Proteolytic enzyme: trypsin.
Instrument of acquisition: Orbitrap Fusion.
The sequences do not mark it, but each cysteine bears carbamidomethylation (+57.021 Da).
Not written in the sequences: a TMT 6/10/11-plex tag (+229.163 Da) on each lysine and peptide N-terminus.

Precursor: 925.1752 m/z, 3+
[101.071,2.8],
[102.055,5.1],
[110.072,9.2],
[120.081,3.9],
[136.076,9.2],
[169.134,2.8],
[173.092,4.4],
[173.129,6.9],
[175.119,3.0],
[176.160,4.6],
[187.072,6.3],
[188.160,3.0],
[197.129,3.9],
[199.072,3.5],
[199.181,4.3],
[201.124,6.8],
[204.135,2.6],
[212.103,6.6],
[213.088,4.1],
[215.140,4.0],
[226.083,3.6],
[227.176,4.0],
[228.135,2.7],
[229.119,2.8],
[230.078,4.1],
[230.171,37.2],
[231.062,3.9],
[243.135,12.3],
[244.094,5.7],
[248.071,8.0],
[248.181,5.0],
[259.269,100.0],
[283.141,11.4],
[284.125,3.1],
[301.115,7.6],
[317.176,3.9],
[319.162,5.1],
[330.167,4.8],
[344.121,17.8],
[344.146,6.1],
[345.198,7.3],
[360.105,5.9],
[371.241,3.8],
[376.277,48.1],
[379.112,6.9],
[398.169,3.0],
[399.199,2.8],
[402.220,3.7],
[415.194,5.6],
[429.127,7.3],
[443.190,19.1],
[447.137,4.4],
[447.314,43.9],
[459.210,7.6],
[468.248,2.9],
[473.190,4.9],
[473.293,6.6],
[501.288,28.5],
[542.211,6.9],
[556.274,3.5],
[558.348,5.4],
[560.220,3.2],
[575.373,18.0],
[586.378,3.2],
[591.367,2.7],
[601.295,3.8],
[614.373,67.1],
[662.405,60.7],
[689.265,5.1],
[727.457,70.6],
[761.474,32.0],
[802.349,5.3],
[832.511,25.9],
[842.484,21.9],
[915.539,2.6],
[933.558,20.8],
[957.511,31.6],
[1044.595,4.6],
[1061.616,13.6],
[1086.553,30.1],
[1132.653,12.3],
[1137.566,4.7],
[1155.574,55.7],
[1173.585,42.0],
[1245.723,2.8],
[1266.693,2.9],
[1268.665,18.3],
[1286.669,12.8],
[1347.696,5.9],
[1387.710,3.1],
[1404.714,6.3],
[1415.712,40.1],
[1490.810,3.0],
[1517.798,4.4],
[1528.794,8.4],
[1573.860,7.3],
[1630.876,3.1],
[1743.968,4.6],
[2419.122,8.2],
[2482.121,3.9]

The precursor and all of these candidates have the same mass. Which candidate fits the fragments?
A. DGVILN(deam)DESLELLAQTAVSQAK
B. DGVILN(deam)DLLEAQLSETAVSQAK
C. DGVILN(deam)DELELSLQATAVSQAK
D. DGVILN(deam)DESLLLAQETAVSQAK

Option A, DGVILN(deam)DESLELLAQTAVSQAK. b and y ions with a match: 21 for A, 14 for B, 18 for C and 17 for D.

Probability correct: 0.99
Peak assignments:
- b5, 727.46
- b4, 614.37
- y4, 662.41
- b9-H2O, 1155.57
- y1, 376.28
- y2, 447.31
- b9, 1173.59
- b11, 1415.71
- tag ion, 230.17
- y5, 761.47
- b7, 957.51
- b8, 1086.55
- b3, 501.29
- y6, 832.51
- b6, 842.48
- y7, 933.56
- b10-H2O, 1268.67
- y3, 575.37
- y8, 1061.62
- b10, 1286.67
- y9, 1132.65
- internal-LE, 243.14
- b12, 1528.79
- internal-ESLE, 459.21
- b1, 345.20
- internal-SL-CO, 173.13
- internal-SL, 201.12
- a3, 473.29
- internal-LN(deam)D, 344.15
- internal-N(deam)DE, 360.11
- y3-NH3, 558.35
- immonium E, 102.06
- internal-LN(deam)DE, 473.19
- internal-ESL, 330.17
- y8-NH3, 1044.60
- internal-N(deam)DES, 447.14
- internal-TA, 173.09
- internal-IL-CO, 199.18
- internal-LE-CO, 215.14
- internal-IL, 227.18
- internal-N(deam)D, 231.06
- b2, 402.22
- a4, 586.38
- a11, 1387.71
- internal-LN(deam), 229.12
- immonium Q, 101.07
- y7-H2O, 915.54